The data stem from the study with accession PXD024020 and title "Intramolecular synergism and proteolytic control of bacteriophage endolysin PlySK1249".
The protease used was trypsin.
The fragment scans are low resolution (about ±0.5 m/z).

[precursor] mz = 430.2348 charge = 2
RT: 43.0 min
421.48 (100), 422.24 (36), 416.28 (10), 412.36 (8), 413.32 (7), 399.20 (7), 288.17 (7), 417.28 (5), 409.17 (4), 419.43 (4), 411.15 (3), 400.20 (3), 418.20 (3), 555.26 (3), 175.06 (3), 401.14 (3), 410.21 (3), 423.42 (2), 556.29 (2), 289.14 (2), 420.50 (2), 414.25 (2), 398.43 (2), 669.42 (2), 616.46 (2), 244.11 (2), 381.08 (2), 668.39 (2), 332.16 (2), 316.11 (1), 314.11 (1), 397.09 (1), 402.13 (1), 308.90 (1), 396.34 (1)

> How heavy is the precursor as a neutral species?
The calculation (m/z − 1.00728) × 2 returns 858.455 Da.

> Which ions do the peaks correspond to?
175.06 (y1+); 288.17 (y2+); 416.28 (y3+); 399.20 (y3-NH3+); 555.26 (b5-NH3+); 421.48 (prec-H2O++)

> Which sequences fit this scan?
QDSIQLR (confidence 0.95)

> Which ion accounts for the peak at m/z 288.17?
The peak at m/z 288.17 is y2+: the last 2 residues (LR), charge 1+.

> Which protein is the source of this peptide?
Protein B (P09879, Streptococcus agalactiae), residues 27 to 33 (not unique: other genes encoding it, 4).

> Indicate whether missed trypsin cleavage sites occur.
No site was missed.

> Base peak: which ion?
The peak at m/z 421.48 belongs to prec-H2O++, i.e. the whole peptide after loss of water.